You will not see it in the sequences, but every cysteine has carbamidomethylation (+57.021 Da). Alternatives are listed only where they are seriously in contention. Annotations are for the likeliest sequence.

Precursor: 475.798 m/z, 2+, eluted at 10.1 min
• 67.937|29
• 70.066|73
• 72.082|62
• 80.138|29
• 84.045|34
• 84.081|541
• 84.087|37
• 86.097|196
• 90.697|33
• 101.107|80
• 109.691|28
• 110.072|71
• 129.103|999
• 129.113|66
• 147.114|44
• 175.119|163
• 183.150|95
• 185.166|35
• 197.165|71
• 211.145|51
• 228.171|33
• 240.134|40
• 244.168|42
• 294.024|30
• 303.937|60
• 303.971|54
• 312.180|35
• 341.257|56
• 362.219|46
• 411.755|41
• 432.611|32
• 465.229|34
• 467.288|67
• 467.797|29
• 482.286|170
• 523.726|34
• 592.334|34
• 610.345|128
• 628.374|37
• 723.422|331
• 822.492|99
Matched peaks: 72.082 -> imm. V; 84.045 -> imm. Q-NH3; 84.081 -> imm. K-NH3; 86.097 -> imm. L/I; 101.107 -> a1; 110.072 -> imm. H; 129.113 -> imm. R; 175.119 -> y1; 211.145 -> b2-NH3; 228.171 -> b2; 312.180 -> y2; 341.257 -> b3; 362.219 -> y6(2+); 411.755 -> y7(2+); 467.288 -> parent-NH3(2+); 482.286 -> y4; 610.345 -> y5; 723.422 -> y6; 822.492 -> y7
What it could be:
* KVLQAVHR	0.99
Modified residues: none
Elemental formula: C42H75N15O10
Protein match: Reticulon-2 (Rtn2, O70622)

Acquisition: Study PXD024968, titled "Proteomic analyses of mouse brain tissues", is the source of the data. The biological material was derived from Mus musculus. The digest was prepared with trypsin. The instrument in this experiment was Q Exactive HF; ions were fragmented by HCD.